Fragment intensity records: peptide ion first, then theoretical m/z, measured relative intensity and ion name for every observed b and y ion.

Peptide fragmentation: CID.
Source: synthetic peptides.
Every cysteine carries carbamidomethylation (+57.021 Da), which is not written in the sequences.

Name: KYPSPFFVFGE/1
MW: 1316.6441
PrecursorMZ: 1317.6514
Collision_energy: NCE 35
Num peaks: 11
451.2187 2 y4
598.2871 2 y5
720.3715 4 b6
842.4083 42 y7
867.4399 14 b7
929.4404 8 y8
966.5084 46 b8
1026.4932 100 y9
1113.5768 45 b9
1170.5983 33 b10
1189.5564 52 y10

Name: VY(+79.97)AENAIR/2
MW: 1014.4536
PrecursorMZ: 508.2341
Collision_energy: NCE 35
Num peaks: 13
175.1190 10 y1
288.2030 10 y2
343.1053 62 b2
359.2401 11 y3
414.1425 14 b3
473.2831 22 y4
543.1851 11 b4
602.3256 18 y5
657.2280 4 b5
673.3628 100 y6
728.2651 6 b6
841.3492 6 b7
916.3924 26 y7

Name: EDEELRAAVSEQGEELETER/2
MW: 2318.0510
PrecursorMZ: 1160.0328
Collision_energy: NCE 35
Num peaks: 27
405.2092 3 y3
534.2518 1 y4
647.3359 9 y5
772.3472 3 b6
776.3785 7 y6
843.3843 1 b7
852.4134 2 y15^2
908.9554 45 y16^2
914.4214 2 b8
962.4425 4 y8
973.4767 12 y17^2
1013.4898 4 b9
1037.9980 100 y18^2
1090.5011 9 y9
1095.5115 14 y19^2
1100.5219 2 b10
1219.5437 2 y10
1229.5645 8 b11
1306.5757 10 y11
1357.6230 2 b12
1405.6442 5 y12
1476.6813 4 y13
1543.6870 6 b14
1547.7184 8 y14
1672.7296 5 b15
1785.8137 2 b16
1914.8563 5 b17

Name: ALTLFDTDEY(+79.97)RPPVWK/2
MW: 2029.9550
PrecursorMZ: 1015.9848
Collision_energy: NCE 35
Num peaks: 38
333.1921 14 y2
399.2602 6 b4
432.2605 3 y3
529.3133 5 y4
546.3286 10 b5
577.7734 3 y8^2
626.3661 50 y5
635.2868 4 y9^2
661.3555 13 b6
685.8107 15 y10^2
703.3054 4 b11^2
743.3242 17 y11^2
751.8318 7 b12^2
762.4033 6 b7
782.4672 18 y6
800.3582 10 b13^2
816.8583 28 y12^2
849.8924 19 b14^2
873.4004 40 y13^2
877.4302 18 b8
923.9242 71 y14^2
942.9320 19 b15^2
980.4662 30 y15^2
1006.4728 100 b9
1025.4968 22 y7
1154.5394 23 y8
1249.5024 5 b10
1269.5664 27 y9
1370.6140 64 y10
1405.6035 61 b11
1485.6410 40 y11
1502.6562 3 b12
1599.7091 2 b13
1632.7094 23 y12
1698.7775 41 b14
1745.7935 2 y13
1846.8412 2 y14
1884.8568 3 b15

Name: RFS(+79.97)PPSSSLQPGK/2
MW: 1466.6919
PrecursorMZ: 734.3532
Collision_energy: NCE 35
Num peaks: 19
301.1870 39 y3
304.1768 8 b2
429.2456 2 y4
471.1752 4 b3
542.3297 2 y5
629.3617 2 y6
632.7897 1 b11^2
661.3005 4 b12^2
665.2807 1 b5
716.3937 17 y7
752.3127 1 b6
803.4258 2 y8
839.3447 1 b7
926.3768 1 b8
997.5313 100 y10
1039.4608 3 b9
1164.5297 4 y11
1167.5194 52 b10
1321.5936 1 b12

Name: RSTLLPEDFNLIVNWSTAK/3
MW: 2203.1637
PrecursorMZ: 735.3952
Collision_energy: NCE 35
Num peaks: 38
229.6397 2 b4^2
319.1976 14 y3
334.7081 2 b6^2
406.2296 22 y4
458.2722 2 b4
459.7558 3 y8^2
516.2979 3 y9^2
530.2771 4 b9^2
571.3562 19 b5
573.3193 4 y10^2
587.2986 16 b10^2
592.3090 10 y5
643.8406 100 b11^2
646.8535 4 y11^2
668.4090 5 b6
700.3826 78 b12^2
704.3670 6 y12^2
706.3519 40 y6
749.9169 26 b13^2
768.8883 7 y13^2
797.4516 4 b7
805.4203 69 y7
806.9383 32 b14^2
817.4147 15 y14^2
873.9567 6 y15^2
899.9780 63 b15^2
912.4785 6 b8
918.5043 41 y8
930.4987 5 y16^2
943.4940 63 b16^2
994.0178 8 b17^2
1024.5386 1 y18^2
1029.5364 15 b18^2
1031.5884 6 y9
1059.5470 3 b9
1145.6313 3 y10
1173.5898 4 b10
1286.6740 6 b11

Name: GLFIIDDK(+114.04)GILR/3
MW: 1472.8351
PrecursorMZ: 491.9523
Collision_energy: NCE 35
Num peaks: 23
171.1128 9 b2
175.1190 2 y1
201.1472 1 y3^2
288.2030 6 y2
318.1812 13 b3
350.7269 6 y5^2
401.2871 6 y3
408.2403 9 y6^2
431.2653 11 b4
458.3085 18 y4
465.7538 28 y7^2
508.7742 6 b8^2
522.2958 40 y8^2
537.2849 5 b9^2
544.3494 6 b5
578.8379 37 y9^2
593.8270 3 b10^2
650.3690 11 b11^2
652.3721 100 y10^2
659.3763 2 b6
700.4464 1 y5
708.9141 1 y11^2
930.5003 2 y7